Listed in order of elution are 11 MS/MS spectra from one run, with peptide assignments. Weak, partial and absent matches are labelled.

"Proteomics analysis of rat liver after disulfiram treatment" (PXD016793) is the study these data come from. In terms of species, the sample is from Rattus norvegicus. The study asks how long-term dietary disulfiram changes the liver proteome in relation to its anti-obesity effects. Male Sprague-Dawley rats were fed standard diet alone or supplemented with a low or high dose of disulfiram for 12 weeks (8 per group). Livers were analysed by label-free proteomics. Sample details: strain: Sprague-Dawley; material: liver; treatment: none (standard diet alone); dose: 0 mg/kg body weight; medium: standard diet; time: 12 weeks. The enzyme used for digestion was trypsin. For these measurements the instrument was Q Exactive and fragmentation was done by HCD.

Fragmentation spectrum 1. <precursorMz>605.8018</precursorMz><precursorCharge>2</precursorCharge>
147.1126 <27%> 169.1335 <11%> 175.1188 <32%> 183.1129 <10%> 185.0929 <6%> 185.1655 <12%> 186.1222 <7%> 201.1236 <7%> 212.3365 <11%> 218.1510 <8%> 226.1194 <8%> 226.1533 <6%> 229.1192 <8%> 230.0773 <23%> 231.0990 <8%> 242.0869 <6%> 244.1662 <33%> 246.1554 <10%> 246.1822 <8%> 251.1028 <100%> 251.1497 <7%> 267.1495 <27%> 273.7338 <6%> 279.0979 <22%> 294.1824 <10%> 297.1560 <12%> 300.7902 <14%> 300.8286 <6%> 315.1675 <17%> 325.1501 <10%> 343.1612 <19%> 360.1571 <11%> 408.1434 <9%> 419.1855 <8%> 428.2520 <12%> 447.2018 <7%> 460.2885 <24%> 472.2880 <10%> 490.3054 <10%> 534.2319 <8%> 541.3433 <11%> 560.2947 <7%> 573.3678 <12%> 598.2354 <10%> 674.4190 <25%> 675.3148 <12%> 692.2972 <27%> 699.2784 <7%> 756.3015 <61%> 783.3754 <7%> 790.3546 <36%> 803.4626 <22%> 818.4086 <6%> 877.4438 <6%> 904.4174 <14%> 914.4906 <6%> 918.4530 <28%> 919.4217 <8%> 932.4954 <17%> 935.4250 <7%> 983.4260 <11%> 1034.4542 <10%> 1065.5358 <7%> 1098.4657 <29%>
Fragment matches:
ion	m/z
y1 +K	147.1126
y2 +A	218.1510
y4 +GK(cam)	460.2885
y5 +I	573.3678
y6 +T	674.4190
y7 +E	803.4626
y8 +E	932.4954
b2 +DY	279.0979
b3 +E	408.1434
y2-NH3	201.1236
y8-H2O	914.4906
a2	251.1028
Best hit: DYEETIGK(cam)AK (0.75)
Neutral mass: 1209.589 Da

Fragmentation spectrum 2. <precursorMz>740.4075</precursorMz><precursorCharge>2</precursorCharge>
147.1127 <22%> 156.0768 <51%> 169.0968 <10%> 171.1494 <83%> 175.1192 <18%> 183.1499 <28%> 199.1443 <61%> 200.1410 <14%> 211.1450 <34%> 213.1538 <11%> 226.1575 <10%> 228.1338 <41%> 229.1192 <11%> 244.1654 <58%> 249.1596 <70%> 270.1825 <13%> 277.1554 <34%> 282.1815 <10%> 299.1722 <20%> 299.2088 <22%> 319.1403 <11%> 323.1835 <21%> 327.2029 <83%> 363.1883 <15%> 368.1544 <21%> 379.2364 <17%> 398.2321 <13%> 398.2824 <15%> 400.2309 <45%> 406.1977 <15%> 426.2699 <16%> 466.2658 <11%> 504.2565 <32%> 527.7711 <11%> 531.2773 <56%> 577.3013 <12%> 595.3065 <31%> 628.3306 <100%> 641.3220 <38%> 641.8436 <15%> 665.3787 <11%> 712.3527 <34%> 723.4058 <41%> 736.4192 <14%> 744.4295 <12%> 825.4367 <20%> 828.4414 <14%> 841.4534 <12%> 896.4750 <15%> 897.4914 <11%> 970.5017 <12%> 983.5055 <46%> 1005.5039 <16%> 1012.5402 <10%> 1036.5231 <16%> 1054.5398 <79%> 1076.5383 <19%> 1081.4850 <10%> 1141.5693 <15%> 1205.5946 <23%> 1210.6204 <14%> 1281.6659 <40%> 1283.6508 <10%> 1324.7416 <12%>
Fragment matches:
ion	m/z
y1 +H	156.0768
y2 +Y	319.1403
y3 +K(cam)	504.2565
y4 +H	641.3220
y5 +A	712.3527
y6 +L	825.4367
y7 +A	896.4750
y8 +S	983.5055
y9 +A	1054.5398
y9²⁺	527.7711
y10²⁺ +V	577.3013
y11 +G	1210.6204
y12 +A	1281.6659
b2 +VV	199.1443
b3 +A	270.1825
b4 +G	327.2029
b5 +V	426.2699
b13	1324.7416
y9-H2O	1036.5231
a2	171.1494
a4	299.2088
VAG internal	228.1338
AGVA internal	299.1722
HK(cam) internal	323.1835
Best hit: VVAGVASALAHK(cam)YH (0.70)
Neutral mass: 1478.800 Da

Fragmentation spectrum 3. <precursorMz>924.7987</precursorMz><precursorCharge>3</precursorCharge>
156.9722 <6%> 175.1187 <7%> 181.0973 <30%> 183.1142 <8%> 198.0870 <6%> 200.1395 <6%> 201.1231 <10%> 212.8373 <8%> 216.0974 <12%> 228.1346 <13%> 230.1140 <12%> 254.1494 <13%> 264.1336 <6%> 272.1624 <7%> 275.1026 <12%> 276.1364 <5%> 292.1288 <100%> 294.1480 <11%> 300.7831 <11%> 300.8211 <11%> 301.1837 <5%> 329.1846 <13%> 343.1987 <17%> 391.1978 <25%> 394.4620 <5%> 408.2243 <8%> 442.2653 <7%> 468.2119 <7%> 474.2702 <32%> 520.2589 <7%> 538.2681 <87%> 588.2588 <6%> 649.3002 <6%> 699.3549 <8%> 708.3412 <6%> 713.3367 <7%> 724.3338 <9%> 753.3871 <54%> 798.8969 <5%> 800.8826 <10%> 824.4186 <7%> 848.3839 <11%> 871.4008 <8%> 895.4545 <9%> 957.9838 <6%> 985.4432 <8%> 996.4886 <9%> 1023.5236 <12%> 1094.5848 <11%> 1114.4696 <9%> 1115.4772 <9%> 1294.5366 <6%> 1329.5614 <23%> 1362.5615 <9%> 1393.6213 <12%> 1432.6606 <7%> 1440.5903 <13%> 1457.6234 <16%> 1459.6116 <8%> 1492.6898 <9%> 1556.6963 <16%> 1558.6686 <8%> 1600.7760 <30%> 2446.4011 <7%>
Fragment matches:
ion	m/z
y1 +R	175.1187
y7	753.3871
y8 +A	824.4186
y9 +A	895.4545
y14	1432.6606
y16 +PA	1600.7760
y16²⁺	800.8826
y19²⁺ +SQV	957.9838
b2 +LS	201.1231
b3 +A	272.1624
b4 +A	343.1987
b5 +V	442.2653
y14-NH3²⁺	708.3412
b2-H2O	183.1142
b3-H2O	254.1494
SAA internal	230.1140
Best hit: LSAAVSETVSQVPAPSN(deam)HTAAPPPGTER (0.85)
Intensity explained: 24%
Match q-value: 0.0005
Neutral mass: 2771.374 Da

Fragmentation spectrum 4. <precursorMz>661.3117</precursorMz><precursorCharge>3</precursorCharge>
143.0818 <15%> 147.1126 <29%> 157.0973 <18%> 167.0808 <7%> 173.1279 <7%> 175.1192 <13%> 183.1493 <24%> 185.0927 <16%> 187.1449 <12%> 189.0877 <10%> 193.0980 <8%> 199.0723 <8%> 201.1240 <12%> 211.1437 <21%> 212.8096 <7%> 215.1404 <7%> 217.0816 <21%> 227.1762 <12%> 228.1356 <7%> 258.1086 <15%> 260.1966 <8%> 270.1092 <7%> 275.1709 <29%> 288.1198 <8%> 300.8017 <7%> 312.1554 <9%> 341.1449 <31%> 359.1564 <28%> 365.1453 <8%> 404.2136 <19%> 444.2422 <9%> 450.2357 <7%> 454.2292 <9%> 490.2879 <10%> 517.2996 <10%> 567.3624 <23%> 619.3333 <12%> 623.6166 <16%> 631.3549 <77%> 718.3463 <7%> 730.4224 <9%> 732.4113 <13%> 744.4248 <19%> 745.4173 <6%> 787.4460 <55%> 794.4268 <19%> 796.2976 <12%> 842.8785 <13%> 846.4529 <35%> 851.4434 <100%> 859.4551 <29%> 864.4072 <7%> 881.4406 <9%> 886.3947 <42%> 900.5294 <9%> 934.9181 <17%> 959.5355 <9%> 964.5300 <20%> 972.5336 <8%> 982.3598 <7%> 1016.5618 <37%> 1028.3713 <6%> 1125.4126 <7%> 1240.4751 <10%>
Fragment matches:
ion	m/z
y1 +K	147.1126
y3 +GA	275.1709
y4 +E	404.2136
y5 +I	517.2996
y7 +IN	744.4248
y8 +D	859.4551
y9 +L	972.5336
y15²⁺	842.8785
y16²⁺ +S	886.3947
y17²⁺ +P	934.9181
y17³⁺	623.6166
b2 +LP	211.1437
y2-NH3	201.1240
a2	183.1493
EGA internal	258.1086
Best hit: LPSSEEEESLDINIEGAK + a sodium ion in place of a proton (+21.982 Da) (site open) (0.90)
Neutral mass: 1980.913 Da

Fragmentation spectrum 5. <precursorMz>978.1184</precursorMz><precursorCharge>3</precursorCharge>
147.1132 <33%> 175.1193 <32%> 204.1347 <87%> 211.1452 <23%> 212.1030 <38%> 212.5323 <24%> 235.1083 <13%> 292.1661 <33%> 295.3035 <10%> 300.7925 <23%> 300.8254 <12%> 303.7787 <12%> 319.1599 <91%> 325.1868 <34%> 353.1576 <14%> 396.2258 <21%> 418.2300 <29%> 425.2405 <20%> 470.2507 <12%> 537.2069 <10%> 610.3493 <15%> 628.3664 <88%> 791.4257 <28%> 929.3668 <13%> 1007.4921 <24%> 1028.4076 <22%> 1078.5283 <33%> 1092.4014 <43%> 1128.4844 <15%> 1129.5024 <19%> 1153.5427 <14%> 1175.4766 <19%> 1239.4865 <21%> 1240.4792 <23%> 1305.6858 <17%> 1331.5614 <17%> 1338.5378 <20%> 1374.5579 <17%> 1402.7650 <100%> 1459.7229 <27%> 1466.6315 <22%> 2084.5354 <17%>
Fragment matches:
ion	m/z
y1 +K	147.1132
y2 +G	204.1347
y3 +D	319.1599
y4 +V	418.2300
y6 +PL	628.3664
y7 +Y	791.4257
y7²⁺	396.2258
y9 +SE	1007.4921
y10 +A	1078.5283
y12 +NL	1305.6858
b3 +GTH(cam)	353.1576
b9	1092.4014
b10 +F	1239.4865
y6-H2O	610.3493
b9-CH4SO	1028.4076
b10-CH4SO	1175.4766
b11-CH4SO	1338.5378
b12-CH4SO	1466.6315
PL internal	211.1452
PN internal	212.1030
AY internal	235.1083
YK internal	292.1661
PNL internal	325.1868
PLVD internal	425.2405
b10 M+1	1240.4792
Best hit: GTH(cam)M(ox)ENAYDFYKPNLASEYPLVDGK (0.55); alternatively (cam)-GTHM(ox)ENAYDFYKPNLASEYPLVDGK (0.15)
Neutral mass: 2931.333 Da

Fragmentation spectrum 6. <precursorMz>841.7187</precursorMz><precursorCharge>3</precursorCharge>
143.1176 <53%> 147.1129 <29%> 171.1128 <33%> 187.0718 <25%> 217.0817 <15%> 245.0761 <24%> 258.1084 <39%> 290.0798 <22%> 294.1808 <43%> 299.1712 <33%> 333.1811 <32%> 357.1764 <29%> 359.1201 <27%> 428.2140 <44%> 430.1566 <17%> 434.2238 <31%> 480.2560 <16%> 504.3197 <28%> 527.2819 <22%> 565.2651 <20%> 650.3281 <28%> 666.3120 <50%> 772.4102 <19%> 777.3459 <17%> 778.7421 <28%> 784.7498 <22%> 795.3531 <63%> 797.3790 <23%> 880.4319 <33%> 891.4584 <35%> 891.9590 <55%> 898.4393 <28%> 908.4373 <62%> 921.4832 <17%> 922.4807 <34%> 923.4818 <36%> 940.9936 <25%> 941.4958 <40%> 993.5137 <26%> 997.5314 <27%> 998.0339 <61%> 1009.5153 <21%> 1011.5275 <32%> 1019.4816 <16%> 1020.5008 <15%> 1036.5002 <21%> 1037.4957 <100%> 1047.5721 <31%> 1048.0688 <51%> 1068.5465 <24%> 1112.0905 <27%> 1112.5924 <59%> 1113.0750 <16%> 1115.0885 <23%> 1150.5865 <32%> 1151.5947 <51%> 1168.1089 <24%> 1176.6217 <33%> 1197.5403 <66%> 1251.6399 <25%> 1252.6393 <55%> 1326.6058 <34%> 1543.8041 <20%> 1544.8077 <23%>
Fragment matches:
ion	m/z
y1 +K	147.1129
y3 +GE	333.1811
y4 +T	434.2238
y5 +M	565.2651
y6 +T	666.3120
y7 +E	795.3531
y8 +L	908.4373
b5	650.3281
b7 +FT	898.4393
b8 +L	1011.5275
b9 +G	1068.5465
y7-H2O	777.3459
y9-H2O	1019.4816
b7-H2O	880.4319
b8-H2O	993.5137
Best hit: VIH(cam)NEFTLGEEC(cam)ELETMTGEK (0.65); alternatively VIHNE(cam)FTLGEEC(cam)ELETMTGEK (0.05)
Neutral mass: 2522.134 Da

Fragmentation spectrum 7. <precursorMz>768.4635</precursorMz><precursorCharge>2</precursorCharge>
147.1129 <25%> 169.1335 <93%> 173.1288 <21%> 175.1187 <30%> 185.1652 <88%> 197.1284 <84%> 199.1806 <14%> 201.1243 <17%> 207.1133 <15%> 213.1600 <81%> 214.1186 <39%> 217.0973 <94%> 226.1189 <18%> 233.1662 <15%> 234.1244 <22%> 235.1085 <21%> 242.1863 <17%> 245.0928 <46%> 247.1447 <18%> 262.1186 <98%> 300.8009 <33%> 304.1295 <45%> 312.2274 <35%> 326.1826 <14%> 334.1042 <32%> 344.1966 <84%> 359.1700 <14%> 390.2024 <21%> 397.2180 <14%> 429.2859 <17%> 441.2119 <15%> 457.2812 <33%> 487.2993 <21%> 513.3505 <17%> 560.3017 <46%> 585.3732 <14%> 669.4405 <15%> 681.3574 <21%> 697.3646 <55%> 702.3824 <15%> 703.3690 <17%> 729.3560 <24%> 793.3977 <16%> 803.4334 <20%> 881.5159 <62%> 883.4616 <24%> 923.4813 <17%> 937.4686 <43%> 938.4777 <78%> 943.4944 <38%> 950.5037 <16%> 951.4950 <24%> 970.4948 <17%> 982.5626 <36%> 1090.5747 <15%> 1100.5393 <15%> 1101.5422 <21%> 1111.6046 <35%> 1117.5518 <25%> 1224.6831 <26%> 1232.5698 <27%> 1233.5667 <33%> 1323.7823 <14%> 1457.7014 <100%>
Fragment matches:
ion	m/z
y1 +R	175.1187
y4 +PIK	513.3505
y6 +GV	669.4405
y8 +PD	881.5159
y9 +T	982.5626
y10 +E	1111.6046
y11 +I	1224.6831
y12 +V	1323.7823
b2 +VI	213.1600
b3 +V	312.2274
a2	185.1652
Best hit: VIVIETPDGVPIKR (0.99)
Intensity explained: 20%
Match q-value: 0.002
Neutral mass: 1534.912 Da

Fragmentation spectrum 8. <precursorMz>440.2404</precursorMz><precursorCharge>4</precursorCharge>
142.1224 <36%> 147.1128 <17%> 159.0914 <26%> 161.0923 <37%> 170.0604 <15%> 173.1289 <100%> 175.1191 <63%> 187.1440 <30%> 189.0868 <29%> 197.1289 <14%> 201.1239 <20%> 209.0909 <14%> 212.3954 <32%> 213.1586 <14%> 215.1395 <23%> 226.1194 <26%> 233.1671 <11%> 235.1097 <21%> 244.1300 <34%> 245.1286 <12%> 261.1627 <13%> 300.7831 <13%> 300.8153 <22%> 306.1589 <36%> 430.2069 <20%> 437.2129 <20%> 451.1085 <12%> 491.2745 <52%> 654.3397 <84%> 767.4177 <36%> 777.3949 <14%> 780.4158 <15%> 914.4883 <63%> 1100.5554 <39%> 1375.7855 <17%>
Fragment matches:
ion	m/z
y1 +R	175.1191
y2 +M	306.1589
y3 +K(cam)	491.2745
y4 +Y	654.3397
y5 +L	767.4177
y6 +F	914.4883
y7 +W	1100.5554
b2 +LT	215.1395
b2-H2O	197.1289
a2	187.1440
TS-CO internal	161.0923
SI-CO internal	173.1289
TS internal	189.0868
SI internal	201.1239
DK internal	244.1300
DKW internal	430.2069
imm. W	159.0914
Best hit: LTSIDKWFLYK(cam)MR (0.75)
Neutral mass: 1756.932 Da

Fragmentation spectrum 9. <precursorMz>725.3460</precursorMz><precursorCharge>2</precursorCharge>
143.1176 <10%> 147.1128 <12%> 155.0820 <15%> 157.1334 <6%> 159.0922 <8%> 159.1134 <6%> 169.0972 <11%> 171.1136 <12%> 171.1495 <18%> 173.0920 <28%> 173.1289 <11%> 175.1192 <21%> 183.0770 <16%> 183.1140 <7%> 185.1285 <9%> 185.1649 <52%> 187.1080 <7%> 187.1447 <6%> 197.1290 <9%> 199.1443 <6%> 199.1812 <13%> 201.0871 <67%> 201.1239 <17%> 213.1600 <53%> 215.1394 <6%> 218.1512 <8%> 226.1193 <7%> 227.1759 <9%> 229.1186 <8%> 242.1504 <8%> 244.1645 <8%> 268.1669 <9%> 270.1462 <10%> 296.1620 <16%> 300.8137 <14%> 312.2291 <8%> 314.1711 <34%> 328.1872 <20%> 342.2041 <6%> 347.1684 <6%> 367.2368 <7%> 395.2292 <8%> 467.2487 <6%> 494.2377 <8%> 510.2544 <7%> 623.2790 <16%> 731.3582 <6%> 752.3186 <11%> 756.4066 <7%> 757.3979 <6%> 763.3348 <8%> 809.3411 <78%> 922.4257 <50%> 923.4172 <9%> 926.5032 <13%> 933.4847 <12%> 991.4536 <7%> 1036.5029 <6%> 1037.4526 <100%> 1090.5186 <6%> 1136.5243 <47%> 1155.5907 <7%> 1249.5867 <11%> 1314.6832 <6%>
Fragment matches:
ion	m/z
y1 +R	175.1192
y3 +S(fo)G	347.1684
y4 +F	494.2377
y5 +E	623.2790
y6 +E	752.3186
y7 +G	809.3411
y8 +L	922.4257
y9 +D	1037.4526
y10 +V	1136.5243
b2 +EA	201.0871
b3 +L	314.1711
b2-H2O	183.0770
b3-H2O	296.1620
b4-H2O	395.2292
b5-H2O	510.2544
a2	173.0920
LG-CO internal	143.1176
AL-CO internal	157.1334
LG internal	171.1136
AL internal	185.1285
LV-CO internal	185.1649
DL-CO internal	201.1239
LV internal	213.1600
DL internal	229.1186
LVD internal	328.1872
Best hit: EALVDLGEEFS(fo)GR (0.85)
Intensity explained: 67%
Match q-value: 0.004
Neutral mass: 1448.677 Da

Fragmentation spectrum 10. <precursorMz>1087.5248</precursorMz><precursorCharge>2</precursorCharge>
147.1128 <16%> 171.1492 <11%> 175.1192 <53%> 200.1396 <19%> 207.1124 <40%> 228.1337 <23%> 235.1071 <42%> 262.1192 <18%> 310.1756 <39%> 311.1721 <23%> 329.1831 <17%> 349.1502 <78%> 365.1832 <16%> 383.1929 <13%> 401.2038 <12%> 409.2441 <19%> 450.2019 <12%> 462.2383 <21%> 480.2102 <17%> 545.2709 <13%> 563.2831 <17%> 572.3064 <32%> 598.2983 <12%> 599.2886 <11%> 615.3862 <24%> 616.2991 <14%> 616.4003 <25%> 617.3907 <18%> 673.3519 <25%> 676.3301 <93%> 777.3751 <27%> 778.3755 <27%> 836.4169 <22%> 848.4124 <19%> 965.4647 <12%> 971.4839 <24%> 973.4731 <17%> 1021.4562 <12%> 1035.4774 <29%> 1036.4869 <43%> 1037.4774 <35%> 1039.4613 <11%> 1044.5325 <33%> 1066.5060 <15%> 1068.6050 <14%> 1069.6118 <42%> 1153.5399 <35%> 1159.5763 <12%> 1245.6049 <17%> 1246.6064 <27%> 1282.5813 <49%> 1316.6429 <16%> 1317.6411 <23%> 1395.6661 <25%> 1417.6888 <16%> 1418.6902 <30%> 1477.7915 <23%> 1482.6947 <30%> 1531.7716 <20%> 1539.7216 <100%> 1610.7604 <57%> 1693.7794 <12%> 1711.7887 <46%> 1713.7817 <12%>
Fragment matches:
ion	m/z
y1 +K	147.1128
y2 +Y	310.1756
y3 +V	409.2441
y4 +Y	572.3064
y5 +T	673.3519
y6 +Y	836.4169
y7 +E	965.4647
y8 +T	1066.5060
y9 +S	1153.5399
y10 +E	1282.5813
y11 +L	1395.6661
y12 +S	1482.6947
y13 +G	1539.7216
y14 +A	1610.7604
y15 +T	1711.7887
b2 +SF	235.1071
b3 +N	349.1502
b4 +L	462.2383
b5 +T	563.2831
b8 +AGS	778.3755
y15-H2O	1693.7794
b5-H2O	545.2709
a2	207.1124
NL-CO internal	200.1396
NL internal	228.1337
FN internal	262.1192
NLT-H2O internal	311.1721
NLT internal	329.1831
Best hit: SFNLTAGSLESTEYTYVYK at M+1 (0.99)
Intensity explained: 51%
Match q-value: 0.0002
Neutral mass: 2173.035 Da (M+1 peak)

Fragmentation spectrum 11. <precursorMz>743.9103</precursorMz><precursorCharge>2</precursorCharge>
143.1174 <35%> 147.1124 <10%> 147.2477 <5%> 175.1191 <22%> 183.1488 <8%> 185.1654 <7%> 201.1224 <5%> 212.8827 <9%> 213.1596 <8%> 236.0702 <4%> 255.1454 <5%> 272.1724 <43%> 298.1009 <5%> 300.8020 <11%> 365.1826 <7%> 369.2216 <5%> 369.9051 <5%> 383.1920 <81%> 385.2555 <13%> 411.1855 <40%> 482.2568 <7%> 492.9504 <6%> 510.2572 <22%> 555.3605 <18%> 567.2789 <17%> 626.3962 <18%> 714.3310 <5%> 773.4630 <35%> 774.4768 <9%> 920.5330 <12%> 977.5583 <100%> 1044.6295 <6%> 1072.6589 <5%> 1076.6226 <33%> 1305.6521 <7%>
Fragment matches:
ion	m/z
y1 +R	175.1191
y2 +P	272.1724
y3 +I	385.2555
y5 +GL	555.3605
y6 +A	626.3962
y7 +F	773.4630
y8 +F	920.5330
y9 +G	977.5583
y10 +V	1076.6226
b3 +(pyro)-EEG	298.1009
b4 +I	411.1855
b5 +V	510.2572
b6 +G	567.2789
y2-NH3	255.1454
a4	383.1920
a5	482.2568
IV-CO internal	185.1654
IV internal	213.1596
Best hit: (pyro)-EEGIVGFFAGLIPR (0.75)
Neutral mass: 1485.806 Da